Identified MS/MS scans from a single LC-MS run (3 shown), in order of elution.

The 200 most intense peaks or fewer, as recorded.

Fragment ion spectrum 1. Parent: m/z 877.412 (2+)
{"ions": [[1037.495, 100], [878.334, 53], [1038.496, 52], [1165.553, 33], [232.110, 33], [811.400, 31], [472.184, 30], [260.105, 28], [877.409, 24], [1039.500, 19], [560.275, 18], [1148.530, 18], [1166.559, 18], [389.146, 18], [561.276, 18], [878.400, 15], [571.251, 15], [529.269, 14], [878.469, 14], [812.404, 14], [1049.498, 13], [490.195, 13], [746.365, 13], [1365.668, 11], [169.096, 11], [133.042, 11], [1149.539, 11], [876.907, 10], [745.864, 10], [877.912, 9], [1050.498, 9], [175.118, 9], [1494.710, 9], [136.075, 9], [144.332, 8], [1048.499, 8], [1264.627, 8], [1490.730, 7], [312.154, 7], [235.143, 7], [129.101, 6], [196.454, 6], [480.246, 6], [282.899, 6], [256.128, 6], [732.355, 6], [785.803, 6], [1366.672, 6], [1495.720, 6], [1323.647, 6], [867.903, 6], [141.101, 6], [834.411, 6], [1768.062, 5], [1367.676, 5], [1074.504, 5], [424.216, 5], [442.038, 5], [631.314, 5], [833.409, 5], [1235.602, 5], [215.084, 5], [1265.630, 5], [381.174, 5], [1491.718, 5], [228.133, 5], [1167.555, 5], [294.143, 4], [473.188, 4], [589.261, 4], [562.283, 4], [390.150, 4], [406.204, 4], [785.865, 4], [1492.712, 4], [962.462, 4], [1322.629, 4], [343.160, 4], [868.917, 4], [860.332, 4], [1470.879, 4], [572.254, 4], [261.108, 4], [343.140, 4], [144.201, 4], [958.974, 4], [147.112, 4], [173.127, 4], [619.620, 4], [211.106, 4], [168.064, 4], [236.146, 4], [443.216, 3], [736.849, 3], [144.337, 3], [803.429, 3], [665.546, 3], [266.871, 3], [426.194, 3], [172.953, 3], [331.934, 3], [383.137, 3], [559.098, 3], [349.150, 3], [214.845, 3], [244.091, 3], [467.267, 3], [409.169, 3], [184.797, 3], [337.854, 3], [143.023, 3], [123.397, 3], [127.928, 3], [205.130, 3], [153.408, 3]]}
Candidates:
  C(cam)VETVQPEPNAPQER, secure
Mods: carbamidomethylation on C1
Bonds covered: 8 of 14
Protein: Tyrosine-protein kinase (BTK, A0A671X8D5)
Residues: 63-77
Residues the ladder does not order: C1-V2, P7-E8, P9-A11, P12-E14
Assignments: 133.042 [a1], 141.101 [int AP-CO], 169.096 [int AP], 175.118 [y1], 228.133 [int VQ], 232.110 [a2], 260.105 [b2], 261.108 [b2 isotope], 389.146 [b3], 390.150 [b3 isotope], 406.204 [y7^2+], 426.194 [int APQE], 472.184 [b4-H2O], 473.188 [b4-H2O isotope], 490.195 [b4], 529.269 [y4], 571.251 [b5-H2O], 572.254 [b5-H2O isotope], 589.261 [b5], 811.400 [y7], 812.404 [y7 isotope], 877.409 [prec^2+], 877.912 [prec^2+ isotope], 1037.495 [y9], 1038.496 [y9 isotope], 1039.500 [y9 2nd isotope], 1148.530 [y10-NH3], 1149.539 [y10-NH3 isotope], 1165.553 [y10], 1166.559 [y10 isotope], 1167.555 [y10 2nd isotope], 1264.627 [y11], 1265.630 [y11 isotope], 1365.668 [y12], 1366.672 [y12 isotope], 1367.676 [y12 2nd isotope], 1494.710 [y13], 1495.720 [y13 isotope]

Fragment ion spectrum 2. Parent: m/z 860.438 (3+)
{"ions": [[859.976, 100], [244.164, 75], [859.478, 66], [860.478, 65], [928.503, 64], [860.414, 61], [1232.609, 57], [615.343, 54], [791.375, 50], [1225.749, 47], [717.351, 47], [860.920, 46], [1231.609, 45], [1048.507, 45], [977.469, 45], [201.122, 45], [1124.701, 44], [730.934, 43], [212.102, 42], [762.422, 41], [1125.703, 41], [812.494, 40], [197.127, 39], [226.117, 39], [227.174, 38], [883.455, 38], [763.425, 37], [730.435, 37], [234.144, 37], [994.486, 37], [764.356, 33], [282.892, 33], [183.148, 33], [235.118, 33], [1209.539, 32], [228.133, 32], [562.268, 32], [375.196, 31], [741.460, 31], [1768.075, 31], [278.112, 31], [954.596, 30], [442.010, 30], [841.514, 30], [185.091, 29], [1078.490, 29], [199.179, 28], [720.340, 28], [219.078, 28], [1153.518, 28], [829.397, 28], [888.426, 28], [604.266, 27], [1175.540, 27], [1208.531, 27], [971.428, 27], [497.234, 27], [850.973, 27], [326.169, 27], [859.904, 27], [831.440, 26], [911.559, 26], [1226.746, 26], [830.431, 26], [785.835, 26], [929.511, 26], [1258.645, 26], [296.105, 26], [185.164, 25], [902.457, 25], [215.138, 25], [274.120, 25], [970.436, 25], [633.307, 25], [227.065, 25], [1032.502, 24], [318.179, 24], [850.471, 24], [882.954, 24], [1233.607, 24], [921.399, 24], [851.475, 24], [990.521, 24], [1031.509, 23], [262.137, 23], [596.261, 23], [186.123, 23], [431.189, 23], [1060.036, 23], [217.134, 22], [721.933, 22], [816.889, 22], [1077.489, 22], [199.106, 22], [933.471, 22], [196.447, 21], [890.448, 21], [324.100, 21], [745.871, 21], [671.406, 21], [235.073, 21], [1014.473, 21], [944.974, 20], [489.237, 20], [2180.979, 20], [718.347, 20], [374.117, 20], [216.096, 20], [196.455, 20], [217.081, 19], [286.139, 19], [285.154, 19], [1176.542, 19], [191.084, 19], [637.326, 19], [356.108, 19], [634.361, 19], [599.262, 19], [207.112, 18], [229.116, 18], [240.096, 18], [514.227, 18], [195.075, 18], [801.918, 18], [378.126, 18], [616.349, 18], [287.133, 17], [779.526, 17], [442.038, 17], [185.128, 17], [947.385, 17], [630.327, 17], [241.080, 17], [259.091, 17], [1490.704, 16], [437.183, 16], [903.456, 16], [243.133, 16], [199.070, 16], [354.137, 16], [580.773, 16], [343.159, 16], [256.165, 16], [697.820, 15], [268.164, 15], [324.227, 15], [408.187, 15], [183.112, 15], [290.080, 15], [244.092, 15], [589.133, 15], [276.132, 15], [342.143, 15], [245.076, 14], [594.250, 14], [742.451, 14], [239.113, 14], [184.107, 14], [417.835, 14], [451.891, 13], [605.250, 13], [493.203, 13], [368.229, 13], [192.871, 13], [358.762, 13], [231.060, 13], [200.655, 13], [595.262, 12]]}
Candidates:
  IVNGHIQPNLGDLC(cam)ASVAETLDDK, probable
Mods: carbamidomethylation on C14
Bonds covered: 10 of 23
Protein: Nuclear pore complex protein Nup93 (NUP93, A0A671V5B0)
Residues: 196-219
Residues the ladder does not order: I1-I6, P8-D12, E19-D22, D23-K24
Assignments: 185.164 [a2], 262.137 [y2], 489.237 [y9^2+], 596.261 [y11-NH3^2+], 634.361 [b6], 720.340 [y6], 762.422 [b7], 763.425 [b7 isotope], 791.375 [y7], 890.448 [y8], 977.469 [y9], 1048.507 [y10], 1175.540 [y22-NH3^2+], 1208.531 [y11], 1209.539 [y11 isotope], 1258.645 [b12]

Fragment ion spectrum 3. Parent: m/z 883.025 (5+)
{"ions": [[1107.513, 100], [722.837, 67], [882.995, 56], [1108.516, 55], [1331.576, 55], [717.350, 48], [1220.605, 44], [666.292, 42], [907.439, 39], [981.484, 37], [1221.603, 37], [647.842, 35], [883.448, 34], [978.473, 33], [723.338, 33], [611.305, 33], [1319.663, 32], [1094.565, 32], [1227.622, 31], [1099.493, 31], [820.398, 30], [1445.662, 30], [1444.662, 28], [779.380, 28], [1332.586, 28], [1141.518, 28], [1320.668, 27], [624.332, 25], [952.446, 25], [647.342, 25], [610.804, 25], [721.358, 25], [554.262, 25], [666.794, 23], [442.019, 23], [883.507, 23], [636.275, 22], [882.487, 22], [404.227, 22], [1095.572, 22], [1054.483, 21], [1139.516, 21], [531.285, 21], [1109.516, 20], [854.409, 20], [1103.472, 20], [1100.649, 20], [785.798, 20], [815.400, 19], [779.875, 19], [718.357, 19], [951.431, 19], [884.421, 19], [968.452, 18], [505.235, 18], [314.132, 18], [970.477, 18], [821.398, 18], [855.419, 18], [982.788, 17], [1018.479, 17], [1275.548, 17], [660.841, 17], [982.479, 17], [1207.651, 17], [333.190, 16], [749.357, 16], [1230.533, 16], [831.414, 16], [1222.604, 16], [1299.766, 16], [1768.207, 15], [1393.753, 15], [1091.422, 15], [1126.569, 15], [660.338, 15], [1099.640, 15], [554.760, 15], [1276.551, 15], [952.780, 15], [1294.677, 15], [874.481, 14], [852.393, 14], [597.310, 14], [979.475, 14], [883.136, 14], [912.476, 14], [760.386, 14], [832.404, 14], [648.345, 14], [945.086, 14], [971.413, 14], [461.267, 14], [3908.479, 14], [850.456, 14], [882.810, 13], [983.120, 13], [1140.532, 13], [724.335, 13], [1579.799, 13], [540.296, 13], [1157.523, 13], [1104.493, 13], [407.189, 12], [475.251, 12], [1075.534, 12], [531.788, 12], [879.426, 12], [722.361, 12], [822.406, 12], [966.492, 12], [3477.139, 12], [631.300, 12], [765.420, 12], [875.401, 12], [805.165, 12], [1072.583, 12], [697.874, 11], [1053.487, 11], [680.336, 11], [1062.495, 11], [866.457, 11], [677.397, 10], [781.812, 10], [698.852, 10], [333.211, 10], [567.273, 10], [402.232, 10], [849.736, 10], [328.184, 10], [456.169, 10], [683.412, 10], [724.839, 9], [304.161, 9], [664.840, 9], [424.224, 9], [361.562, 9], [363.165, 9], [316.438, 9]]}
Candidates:
  AAEQAHLWAELVFLYDKYEEFDNAIITMMNHPTDAWK, probable
Mods: none
Bonds covered: 17 of 36
Protein: Clathrin heavy chain (cltca, A0A671V0B5)
Residues: 1356-1392
Residues the ladder does not order: A1-L7, F13-L14, Y15-A24, P32-D34, W36-K37
Assignments: 314.132 [int PTD], 333.190 [y2], 404.227 [y3], 407.189 [int YDK], 424.224 [int FLY], 554.262 [b10^2+], 554.760 [b10^2+ isotope], 610.804 [b11^2+], 611.305 [b11^2+ isotope], 660.338 [b12^2+], 660.841 [b12^2+ isotope], 666.292 [y11^2+], 666.794 [y11^2+ isotope], 717.350 [y6], 718.357 [y6 isotope], 721.358 [b7], 722.361 [b7 isotope], 722.837 [y12^2+], 723.338 [y12^2+ isotope], 779.380 [y13^2+], 779.875 [y13^2+ isotope], 854.409 [y7], 855.419 [y7 isotope], 879.426 [prec-H2O^5+], 907.439 [b8], 951.431 [y8-NH3], 968.452 [y8], 978.473 [b9], 979.475 [b9 isotope], 1099.493 [y9], 1107.513 [b10], 1108.516 [b10 isotope], 1109.516 [b10 2nd isotope], 1220.605 [b11], 1221.603 [b11 isotope], 1222.604 [b11 2nd isotope], 1230.533 [y10], 1319.663 [b12], 1320.668 [b12 isotope], 1331.576 [y11], 1332.586 [y11 isotope], 1444.662 [y12], 1445.662 [y12 isotope], 1579.799 [b14]
Another precursor seems to contribute: GGTLHGGLTATLVDVISTMAIMNSER (3+, m/z 882.12): 304.161 [y2], 505.235 [y4], 636.275 [y5], 749.357 [y6], 820.398 [y7], 966.492 [b11], 1139.516 [y10]

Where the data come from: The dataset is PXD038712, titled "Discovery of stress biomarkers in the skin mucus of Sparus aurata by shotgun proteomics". Species of origin: Sparus aurata. Sample details: material: skin mucus; treatment: hypoxia. Proteins were subjected to digestion with trypsin. Mass spectrometer used: Q Exactive.